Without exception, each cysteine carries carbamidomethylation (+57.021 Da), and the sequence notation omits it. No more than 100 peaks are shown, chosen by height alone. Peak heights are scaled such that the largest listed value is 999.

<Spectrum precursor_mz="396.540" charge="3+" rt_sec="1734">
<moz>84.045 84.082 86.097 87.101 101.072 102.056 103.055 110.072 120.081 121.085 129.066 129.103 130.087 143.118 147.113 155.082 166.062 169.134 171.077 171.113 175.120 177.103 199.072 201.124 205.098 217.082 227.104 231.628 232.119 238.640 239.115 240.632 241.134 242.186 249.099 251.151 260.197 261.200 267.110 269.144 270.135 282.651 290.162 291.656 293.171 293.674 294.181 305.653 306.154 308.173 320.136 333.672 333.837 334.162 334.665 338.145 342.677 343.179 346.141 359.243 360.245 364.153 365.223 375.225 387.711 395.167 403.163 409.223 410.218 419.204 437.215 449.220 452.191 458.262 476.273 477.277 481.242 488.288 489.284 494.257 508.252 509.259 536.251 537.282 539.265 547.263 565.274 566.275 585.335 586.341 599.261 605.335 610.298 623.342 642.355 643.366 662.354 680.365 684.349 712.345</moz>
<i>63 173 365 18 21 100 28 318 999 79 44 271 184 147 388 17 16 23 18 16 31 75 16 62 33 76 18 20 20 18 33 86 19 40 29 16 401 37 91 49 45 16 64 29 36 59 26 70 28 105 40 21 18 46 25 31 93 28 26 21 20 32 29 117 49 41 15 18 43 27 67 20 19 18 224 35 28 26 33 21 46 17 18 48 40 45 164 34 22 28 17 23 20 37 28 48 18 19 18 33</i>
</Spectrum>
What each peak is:
- y1, 147.113
- y2, 260.197
- y3, 375.225
- y4, 476.273
- y4^2, 238.640
- y5, 623.342
- y6, 680.365
- b2, 171.113
- b3, 308.173
- b4, 437.215
- b5, 508.252
- b6, 565.274
- b7, 712.345
- y1-H2O, 129.103
- y1-NH3, 130.087
- y2-H2O, 242.186
- y4-H2O, 458.262
- y5-H2O, 605.335
- y6-H2O, 662.354
- b3-H2O, 290.162
- b4-H2O, 419.204
- b6-H2O, 547.263
- a2, 143.118
- a4, 409.223
- a6, 537.282
- a7, 684.349
- int. AG-CO, 101.072
- int. AG, 129.066
- int. GF-CO, 177.103
- int. TD-H2O, 199.072
- int. GF, 205.098
- int. TD, 217.082
- int. HE-CO, 239.115
- int. HE-H2O, 249.099
- int. IH, 251.151
- int. HE, 267.110
- int. HEA-H2O, 320.136
- int. HEA, 338.145
- int. FTD-H2O, 346.141
- int. FTD, 364.153
- int. HEAG, 395.167
- E-H2O immonium, 84.045
- K-NH3 immonium, 84.082
- L/I immonium, 86.097
- E immonium, 102.056
- H immonium, 110.072
- F immonium, 120.081
- L/I immonium iso1, 87.101
- F immonium iso1, 121.085
- y2 iso1, 261.200
- y4 iso1, 477.277
- b5 iso1, 509.259
- b6 iso1, 566.275
Candidate: GIHEAGFTDIK
Estimated confidence: confident, 99%
Elemental formula: C53H82N14O17 | Monoisotopic mass: 1186.5982 Da | Bonds covered: 9 of 10 | Precursor neutral mass: 1186.598 Da | Order taken from the database: G1-I2

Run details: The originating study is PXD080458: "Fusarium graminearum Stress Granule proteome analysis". Source species: Fusarium graminearum. The study characterises heat shock-induced stress granule-like structures in the wheat pathogen Fusarium graminearum, using purification followed by RNA-seq and proteomics. Proteins in the stress granule-enriched fraction were compared with whole-cell lysate under heat shock to find putative stress granule components, such as the mRNA export factor FgYra1. Sample details: extract: stress granule-enriched fraction. The protease used was trypsin. The experiment used Q Exactive as its mass spectrometer.